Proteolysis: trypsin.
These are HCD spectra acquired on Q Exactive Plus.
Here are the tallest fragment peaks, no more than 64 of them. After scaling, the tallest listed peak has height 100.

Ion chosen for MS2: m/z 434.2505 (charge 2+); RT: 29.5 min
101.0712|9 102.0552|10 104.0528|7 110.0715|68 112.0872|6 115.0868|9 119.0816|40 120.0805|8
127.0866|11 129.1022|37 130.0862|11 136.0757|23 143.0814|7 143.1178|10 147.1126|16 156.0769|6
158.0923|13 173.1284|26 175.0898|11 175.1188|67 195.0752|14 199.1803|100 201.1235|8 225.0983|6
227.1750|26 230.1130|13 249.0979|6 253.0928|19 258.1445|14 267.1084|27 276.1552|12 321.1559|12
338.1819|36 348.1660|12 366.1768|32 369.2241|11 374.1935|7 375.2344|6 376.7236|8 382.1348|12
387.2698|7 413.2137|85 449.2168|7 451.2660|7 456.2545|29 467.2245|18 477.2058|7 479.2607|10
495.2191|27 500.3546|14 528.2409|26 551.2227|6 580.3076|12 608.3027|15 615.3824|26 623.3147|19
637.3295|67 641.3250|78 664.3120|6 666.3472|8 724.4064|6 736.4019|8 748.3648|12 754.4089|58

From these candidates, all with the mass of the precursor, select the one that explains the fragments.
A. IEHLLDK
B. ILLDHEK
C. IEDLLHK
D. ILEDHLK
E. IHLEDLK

Option B: ILLDHEK. Count of matched b and y ions: 2 for A, 7 for B, 2 for C, 5 for D and 3 for E.

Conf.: high
Annotation: 199.1803 (a2); 413.2137 (y3); 641.3250 (y5); 110.0715 (imm H); 754.4089 (y6); 129.1022 (y1-H2O); 366.1768 (int. LDH); 495.2191 (int. LDHE); 528.2409 (y4); 227.1750 (b2); 623.3147 (y5-H2O); 147.1126 (y1); 258.1445 (y2-H2O); 276.1552 (y2); 382.1348 (int. DHE); 130.0862 (y1-NH3); 102.0552 (imm E); 479.2607 (int. LLDH); 736.4019 (y6-H2O)